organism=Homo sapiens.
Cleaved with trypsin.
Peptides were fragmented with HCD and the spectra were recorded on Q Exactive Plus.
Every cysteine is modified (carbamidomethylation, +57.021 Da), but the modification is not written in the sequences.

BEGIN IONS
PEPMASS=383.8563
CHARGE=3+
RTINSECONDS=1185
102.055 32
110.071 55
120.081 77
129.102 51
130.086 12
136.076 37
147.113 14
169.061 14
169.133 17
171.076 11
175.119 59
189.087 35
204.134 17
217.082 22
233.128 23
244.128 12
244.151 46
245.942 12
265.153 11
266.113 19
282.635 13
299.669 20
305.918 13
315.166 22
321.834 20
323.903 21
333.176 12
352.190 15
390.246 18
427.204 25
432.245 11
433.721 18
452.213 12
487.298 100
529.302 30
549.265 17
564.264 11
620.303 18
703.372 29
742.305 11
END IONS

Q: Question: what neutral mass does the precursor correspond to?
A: It comes to 1148.547 Da, via (m/z − 1.00728) × 3.

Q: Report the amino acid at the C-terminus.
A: That is arginine (R).

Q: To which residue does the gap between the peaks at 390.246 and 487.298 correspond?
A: The residue mass of proline (P) is 97.053, which matches the gap of 97.052.

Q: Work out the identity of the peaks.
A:
102.055: a1
136.076: imm Y
169.061: b2-H2O
175.119: y1
189.087: int. SE-CO
217.082: int. SE
244.151: y4^2
266.113: b3-H2O
299.669: y5-H2O^2
321.834: y8^3
352.190: y6^2
390.246: y3
433.721: y7^2
487.298: y4
703.372: y6
742.305: b7-H2O

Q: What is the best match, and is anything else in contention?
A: EGPYSEPSKR (0.99)